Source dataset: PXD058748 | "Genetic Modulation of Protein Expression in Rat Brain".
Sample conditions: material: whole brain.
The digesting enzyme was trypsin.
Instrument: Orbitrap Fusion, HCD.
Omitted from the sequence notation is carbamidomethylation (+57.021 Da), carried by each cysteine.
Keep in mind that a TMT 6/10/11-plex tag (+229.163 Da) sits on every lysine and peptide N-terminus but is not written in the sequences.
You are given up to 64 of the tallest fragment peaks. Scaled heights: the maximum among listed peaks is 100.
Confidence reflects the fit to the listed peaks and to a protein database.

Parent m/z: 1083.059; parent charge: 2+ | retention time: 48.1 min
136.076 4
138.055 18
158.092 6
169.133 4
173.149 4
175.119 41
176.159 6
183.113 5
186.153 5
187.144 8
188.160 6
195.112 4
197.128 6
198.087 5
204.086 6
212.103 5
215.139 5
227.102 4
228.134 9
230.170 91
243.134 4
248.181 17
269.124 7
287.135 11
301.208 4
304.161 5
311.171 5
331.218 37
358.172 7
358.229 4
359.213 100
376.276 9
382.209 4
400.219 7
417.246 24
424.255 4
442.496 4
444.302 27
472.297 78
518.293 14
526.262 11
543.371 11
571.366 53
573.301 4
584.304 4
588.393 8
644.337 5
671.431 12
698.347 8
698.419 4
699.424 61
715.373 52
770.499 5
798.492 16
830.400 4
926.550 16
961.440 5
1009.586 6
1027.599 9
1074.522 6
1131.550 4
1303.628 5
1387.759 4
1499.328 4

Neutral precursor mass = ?
Result 2164.103 Da; calc: (m/z − 1.00728) × 2.

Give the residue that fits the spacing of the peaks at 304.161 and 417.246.
Spacing 113.085 -> leucine or isoleucine (L/I), residue mass 113.084.

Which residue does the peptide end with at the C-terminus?
R (arginine).

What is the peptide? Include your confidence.
ELVQVQTLM[+15.9949]DNMTLER (very likely); else ELVQVQTLMDNM[+15.9949]TLER (long shot)

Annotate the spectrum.
359.21 b1; 230.17 tag ion; 472.30 b2; 699.42 b4; 571.37 b3; 175.12 y1; 331.22 a1; 444.30 a2; 417.25 y3; 798.49 b5; 926.55 b6; 518.29 y4; 671.43 a4; 543.37 a3; 287.14 y2-NH3; 1027.60 b7; 228.13 int(VQ); 187.14 int(TL-CO); 400.22 y3-NH3; 1074.52 y9-CH4SO; 197.13 int(TL-H2O); 158.09 y1-NH3; 1009.59 b7-H2O; 961.44 y8-CH4SO; 1303.63 y11-CH4SO; 770.50 a5; 304.16 y2; 215.14 int(TL); 243.13 int(LE)

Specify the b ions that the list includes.
b1, b2, b3, b4, b5, b6 and b7.